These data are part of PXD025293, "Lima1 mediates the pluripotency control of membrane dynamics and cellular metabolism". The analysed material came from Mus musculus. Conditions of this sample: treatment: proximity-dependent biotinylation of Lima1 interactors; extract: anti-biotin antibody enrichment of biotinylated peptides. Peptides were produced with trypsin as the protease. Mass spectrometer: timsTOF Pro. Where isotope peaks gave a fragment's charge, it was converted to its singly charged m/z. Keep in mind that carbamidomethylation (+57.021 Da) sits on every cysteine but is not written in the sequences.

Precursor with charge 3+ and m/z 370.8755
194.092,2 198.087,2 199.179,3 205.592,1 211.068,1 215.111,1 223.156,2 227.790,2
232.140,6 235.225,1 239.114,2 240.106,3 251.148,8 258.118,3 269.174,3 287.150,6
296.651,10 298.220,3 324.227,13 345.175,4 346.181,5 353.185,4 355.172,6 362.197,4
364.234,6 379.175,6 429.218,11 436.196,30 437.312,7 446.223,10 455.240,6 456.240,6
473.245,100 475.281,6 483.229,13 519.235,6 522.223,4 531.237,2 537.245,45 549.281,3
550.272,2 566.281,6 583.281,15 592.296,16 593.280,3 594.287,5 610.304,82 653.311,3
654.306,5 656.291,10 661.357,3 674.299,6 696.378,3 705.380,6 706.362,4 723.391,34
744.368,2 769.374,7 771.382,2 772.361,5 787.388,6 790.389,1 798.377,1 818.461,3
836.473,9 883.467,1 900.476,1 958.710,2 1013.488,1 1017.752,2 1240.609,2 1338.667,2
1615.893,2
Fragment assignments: 232.140 is y2 +GR; 379.175 is y3 +M(ox); 436.196 is y4 +G; 537.245 is y5 +T; 674.299 is y6 +H; 787.388 is y7 +L; 900.476 is y8 +L; 324.227 is b3 +PLL; 437.312 is b4 +L; 215.111 is y2-NH3; 473.245 is y5-CH4SO; 519.235 is y5-H2O; 610.304 is y6-CH4SO; 656.291 is y6-H2O; 723.391 is y7-CH4SO; 769.374 is y7-H2O; 836.473 is y8-CH4SO; 364.234 is int(LLH)
Possible sequences: {"PLLLHTGM(ox)GR": "99%"}
Elemental formula: C48H83N15O13S
Share of listed intensity explained: 62%
Neutral mass: 1109.605 Da